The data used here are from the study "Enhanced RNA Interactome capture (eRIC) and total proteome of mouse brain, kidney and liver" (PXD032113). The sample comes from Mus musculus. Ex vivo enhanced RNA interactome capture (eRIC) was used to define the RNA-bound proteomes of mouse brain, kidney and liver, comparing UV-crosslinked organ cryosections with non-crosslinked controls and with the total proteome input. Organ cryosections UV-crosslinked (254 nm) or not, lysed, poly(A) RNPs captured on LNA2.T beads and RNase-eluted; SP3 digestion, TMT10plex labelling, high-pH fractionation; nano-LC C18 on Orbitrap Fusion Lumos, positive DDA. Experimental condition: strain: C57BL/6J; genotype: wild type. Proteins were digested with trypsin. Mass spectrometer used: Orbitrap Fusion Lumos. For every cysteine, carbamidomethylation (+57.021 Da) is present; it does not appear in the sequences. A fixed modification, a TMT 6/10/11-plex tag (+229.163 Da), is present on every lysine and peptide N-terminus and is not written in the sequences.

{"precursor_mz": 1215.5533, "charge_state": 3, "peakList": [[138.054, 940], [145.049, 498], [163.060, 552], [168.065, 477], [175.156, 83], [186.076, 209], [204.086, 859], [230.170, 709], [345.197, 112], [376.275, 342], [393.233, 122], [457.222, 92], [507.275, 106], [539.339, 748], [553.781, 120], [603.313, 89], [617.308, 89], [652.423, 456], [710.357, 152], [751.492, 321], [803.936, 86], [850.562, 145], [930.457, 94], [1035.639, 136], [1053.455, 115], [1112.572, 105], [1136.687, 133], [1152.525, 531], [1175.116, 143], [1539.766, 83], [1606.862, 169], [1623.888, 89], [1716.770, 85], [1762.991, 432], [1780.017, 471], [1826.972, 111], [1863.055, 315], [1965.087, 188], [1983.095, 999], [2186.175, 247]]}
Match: YN[Glycan:HexNAc2Hex9]HTGQVVIYK
ID confidence: 0.90
PTMs: an N-glycan of composition HexNAc2Hex9 on N2
Formula: C147[13C]8H248N20[15N]2O76
Monoisotopic mass: 3643.6427 Da
Precursor error: -1.3 ppm
Matched intensity: 65%
Backbone bonds with an ion: 9 of 10
Taxon: Mus musculus
Neutral mass: 3643.638 Da
Order not fixed by the main ion series: G5-Q6
Explained peaks: 376.275 -> y1 | 539.339 -> y2 | 652.423 -> y3 | 751.492 -> y4 | 850.562 -> y5 | 1035.639 -> y7 | 1136.687 -> y8 | 393.233 -> b1 | 507.275 -> b2 | 930.457 -> b6 | 457.222 -> b6-NH3^2+ | 138.054 -> ox HexNAc fragment | 168.065 -> ox HexNAc-2H2O | 186.076 -> ox HexNAc-H2O | 204.086 -> ox HexNAc | 1780.017 -> Y0 | 1983.095 -> Y1 | 2186.175 -> Y2 | 230.170 -> cleaved tag